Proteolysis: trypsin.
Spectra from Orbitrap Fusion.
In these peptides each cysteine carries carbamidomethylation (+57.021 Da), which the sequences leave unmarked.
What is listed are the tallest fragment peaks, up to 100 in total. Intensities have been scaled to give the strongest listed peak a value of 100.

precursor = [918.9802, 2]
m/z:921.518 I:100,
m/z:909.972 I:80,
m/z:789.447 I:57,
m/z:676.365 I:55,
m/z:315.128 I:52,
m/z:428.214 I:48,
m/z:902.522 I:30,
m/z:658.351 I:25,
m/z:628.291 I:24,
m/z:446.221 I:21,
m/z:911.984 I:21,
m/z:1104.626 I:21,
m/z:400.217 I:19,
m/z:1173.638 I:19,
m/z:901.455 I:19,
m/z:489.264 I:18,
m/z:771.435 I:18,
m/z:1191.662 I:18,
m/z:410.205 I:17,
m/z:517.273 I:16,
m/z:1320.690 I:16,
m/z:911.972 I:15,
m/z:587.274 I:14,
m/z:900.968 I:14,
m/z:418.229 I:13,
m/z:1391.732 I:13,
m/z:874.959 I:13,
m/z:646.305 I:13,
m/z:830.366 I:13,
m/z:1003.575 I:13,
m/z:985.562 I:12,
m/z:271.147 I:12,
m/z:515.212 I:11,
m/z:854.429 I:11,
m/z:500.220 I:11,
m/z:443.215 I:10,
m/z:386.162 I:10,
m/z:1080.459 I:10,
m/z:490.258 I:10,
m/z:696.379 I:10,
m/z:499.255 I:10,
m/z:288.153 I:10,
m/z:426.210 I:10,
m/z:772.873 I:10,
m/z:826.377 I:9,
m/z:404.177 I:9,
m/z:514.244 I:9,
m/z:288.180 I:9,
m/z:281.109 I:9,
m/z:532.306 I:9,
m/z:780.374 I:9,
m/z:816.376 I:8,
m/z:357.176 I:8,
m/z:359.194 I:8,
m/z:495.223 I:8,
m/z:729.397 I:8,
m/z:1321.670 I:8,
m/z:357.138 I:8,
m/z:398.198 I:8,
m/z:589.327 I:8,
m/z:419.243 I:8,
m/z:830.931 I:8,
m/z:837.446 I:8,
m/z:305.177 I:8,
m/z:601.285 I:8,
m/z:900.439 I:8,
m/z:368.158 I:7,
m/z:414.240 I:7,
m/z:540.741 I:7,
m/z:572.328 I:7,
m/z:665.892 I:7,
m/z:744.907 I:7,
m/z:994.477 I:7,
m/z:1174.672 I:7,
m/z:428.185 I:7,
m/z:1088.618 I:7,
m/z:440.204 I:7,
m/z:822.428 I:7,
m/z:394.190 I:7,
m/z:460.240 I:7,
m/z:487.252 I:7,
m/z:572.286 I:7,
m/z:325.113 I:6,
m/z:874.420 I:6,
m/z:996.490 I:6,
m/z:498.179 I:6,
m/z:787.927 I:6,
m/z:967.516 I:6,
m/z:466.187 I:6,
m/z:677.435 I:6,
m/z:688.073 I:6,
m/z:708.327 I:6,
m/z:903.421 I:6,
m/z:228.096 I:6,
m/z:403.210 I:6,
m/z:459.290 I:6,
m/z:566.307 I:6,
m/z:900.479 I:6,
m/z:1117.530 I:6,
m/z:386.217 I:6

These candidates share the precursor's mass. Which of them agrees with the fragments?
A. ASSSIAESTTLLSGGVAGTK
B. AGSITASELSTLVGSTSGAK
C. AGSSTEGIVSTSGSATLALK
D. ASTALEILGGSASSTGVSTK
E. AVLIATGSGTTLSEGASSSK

Option A, ASSSIAESTTLLSGGVAGTK.

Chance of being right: 0.99
Fragment assignments: 228.096 is b3-H2O | 288.153 is y3-NH3 | 305.177 is y3 | 315.128 is b4-H2O | 359.194 is y4-NH3 | 418.229 is a5 | 428.214 is b5-H2O | 446.221 is b5 | 499.255 is b6-H2O | 532.306 is y6 | 589.327 is y7 | 628.291 is b7-H2O | 646.305 is b7 | 658.351 is y8-H2O | 676.365 is y8 | 696.379 is y15^2 | 771.435 is y9-H2O | 787.927 is y17-NH3^2 | 789.447 is y9 | 816.376 is b9-H2O | 830.931 is y18-H2O^2 | 874.959 is y19-NH3^2 | 902.522 is y10 | 909.972 is prec-H2O^2 | 985.562 is y11-H2O | 1003.575 is y11 | 1104.626 is y12 | 1173.638 is y13-H2O | 1191.662 is y13 | 1320.690 is y14 | 1391.732 is y15